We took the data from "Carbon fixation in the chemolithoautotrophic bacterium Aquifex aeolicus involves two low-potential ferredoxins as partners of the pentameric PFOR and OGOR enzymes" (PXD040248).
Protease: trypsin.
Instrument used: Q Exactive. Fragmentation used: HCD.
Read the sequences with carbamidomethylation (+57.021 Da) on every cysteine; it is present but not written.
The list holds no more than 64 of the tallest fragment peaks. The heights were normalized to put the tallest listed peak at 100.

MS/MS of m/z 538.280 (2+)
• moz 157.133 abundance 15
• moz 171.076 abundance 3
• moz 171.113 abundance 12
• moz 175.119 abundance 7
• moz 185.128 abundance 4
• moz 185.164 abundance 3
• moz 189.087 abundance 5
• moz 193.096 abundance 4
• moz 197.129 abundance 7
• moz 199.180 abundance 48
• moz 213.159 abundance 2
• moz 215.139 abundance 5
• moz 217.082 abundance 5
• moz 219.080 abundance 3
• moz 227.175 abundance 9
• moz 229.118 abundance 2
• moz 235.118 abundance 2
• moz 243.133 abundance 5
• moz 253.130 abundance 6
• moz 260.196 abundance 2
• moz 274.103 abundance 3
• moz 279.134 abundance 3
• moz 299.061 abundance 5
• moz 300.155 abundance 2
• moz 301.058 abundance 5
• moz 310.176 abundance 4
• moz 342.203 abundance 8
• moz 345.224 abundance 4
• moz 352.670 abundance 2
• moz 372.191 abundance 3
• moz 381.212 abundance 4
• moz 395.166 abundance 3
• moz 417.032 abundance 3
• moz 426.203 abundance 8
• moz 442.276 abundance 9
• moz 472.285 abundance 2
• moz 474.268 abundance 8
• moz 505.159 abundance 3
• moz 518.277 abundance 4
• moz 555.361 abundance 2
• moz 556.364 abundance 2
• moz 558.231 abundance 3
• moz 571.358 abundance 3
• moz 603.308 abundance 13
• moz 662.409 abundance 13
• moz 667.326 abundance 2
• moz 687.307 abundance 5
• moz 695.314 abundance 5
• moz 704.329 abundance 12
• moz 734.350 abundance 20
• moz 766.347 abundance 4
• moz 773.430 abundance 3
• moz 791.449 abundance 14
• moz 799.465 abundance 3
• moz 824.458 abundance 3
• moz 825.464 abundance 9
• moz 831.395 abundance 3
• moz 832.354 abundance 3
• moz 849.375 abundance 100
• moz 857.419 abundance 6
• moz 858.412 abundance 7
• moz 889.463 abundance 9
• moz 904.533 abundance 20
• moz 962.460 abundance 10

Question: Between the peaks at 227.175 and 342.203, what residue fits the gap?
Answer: Observed difference: 115.028. Matching residue: aspartate (D). Residue mass: 115.027.

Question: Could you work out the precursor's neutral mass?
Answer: Evaluating 2 × (m/z − 1.00728) gives 1074.545 Da.

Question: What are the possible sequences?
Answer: LIDMEEVAR
Reliability: 90%

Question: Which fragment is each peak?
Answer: [(171.113, "internal VA"), (175.119, "y1"), (199.180, "a2"), (227.175, "b2"), (229.118, "internal ID"), (300.155, "internal EVA"), (342.203, "b3"), (345.224, "y3"), (474.268, "y4"), (505.159, "internal DMEE"), (603.308, "y5"), (734.350, "y6"), (832.354, "y7-17"), (849.375, "y7"), (962.460, "y8")]

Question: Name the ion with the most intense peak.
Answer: m/z 849.375 is identified as y7, representing the last 7 residues (DMEEVAR), charge 1+.

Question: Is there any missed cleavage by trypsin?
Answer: No.

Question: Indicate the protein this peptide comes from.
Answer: ATP-dependent protease ATPase subunit HslU (hslU, O66574), residues 240 to 248.